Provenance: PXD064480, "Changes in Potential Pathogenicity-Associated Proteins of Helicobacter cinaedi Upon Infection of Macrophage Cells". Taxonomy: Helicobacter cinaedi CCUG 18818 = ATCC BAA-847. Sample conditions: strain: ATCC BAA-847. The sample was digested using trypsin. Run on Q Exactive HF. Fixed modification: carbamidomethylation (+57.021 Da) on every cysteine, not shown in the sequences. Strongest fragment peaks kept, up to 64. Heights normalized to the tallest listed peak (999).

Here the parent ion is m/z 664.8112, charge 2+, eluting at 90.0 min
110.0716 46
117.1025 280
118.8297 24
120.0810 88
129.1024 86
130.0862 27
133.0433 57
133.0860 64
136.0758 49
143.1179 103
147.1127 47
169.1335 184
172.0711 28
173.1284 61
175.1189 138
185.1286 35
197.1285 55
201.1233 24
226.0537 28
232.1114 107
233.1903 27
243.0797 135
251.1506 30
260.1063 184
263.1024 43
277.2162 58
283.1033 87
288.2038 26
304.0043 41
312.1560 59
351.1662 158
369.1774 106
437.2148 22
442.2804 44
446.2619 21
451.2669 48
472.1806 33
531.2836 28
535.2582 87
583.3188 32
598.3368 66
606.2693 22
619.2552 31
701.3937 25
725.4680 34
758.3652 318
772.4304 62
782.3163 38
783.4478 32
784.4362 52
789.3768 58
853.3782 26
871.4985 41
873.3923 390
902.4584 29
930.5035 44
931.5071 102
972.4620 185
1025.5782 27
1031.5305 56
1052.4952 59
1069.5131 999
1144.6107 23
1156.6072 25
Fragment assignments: 175.1189 y(1); 288.2038 y(2); 451.2669 y(3); 598.3368 y(4); 758.3652 y(5); 873.3923 y(6); 972.4620 y(7); 1069.5131 y(8); 535.2582 y(8)^2+; 260.1063 b(2); 1052.4952 y(8)-NH3; 606.2693 y(9)-H2O^2+; 232.1114 a(2); 169.1335 int. PV-CO; 197.1285 int. PV; 312.1560 int. PVD; 619.2552 int. PVDCF; 782.3163 int. PVDCFY; 120.0810 Imm-F; 133.0433 Imm-C(cam); 136.0758 Imm-Y
Peptide candidates:
  VCPVDCFYIR (confidence 99%)
Modified residues: only the fixed ones
Elemental formula: C59H89N15O16S2
Precursor error: +1.9 ppm
Share of listed intensity explained: 58%
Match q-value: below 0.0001
Protein match: Formate dehydrogenase beta subunit (fdhB, A0AAI8MMX7)
Protein positions: 81-90
Organism: Helicobacter cinaedi
Observed mass: 1327.608 Da
Order not fixed by the main ion series: V1-C2